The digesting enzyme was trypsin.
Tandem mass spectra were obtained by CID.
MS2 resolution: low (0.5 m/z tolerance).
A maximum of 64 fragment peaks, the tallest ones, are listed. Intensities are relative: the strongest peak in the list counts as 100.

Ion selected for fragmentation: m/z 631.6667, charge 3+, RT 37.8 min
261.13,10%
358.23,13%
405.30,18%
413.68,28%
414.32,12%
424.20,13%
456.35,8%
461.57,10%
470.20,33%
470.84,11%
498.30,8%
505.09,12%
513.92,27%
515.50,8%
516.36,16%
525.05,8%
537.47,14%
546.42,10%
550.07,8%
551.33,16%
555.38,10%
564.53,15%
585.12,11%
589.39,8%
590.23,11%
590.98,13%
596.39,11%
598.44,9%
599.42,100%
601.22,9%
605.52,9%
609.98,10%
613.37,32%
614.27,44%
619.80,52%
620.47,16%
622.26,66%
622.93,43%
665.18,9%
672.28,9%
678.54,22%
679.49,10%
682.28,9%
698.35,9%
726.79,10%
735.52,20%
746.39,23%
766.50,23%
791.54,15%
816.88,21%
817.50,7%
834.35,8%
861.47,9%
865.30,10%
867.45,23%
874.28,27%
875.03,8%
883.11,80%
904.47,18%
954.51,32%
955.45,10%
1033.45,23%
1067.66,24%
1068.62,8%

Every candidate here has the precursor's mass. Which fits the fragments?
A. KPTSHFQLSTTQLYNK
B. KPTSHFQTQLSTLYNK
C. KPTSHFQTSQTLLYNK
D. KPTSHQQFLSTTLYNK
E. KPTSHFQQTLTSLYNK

The answer is A.

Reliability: 99%
Peak annotations: 261.13 is y2, 414.32 is b4, 424.20 is y3, 470.20 is b8++, 513.92 is b9++, 537.47 is y4, 551.33 is b5, 555.38 is b10-H2O++, 564.53 is b10++, 598.44 is y10++, 698.35 is b6, 735.52 is b13++, 766.50 is y6, 816.88 is b14++, 834.35 is y14++, 867.45 is y7, 883.11 is y15++, 954.51 is y8, 955.45 is y8 13C, 1067.66 is y9, 1068.62 is y9 13C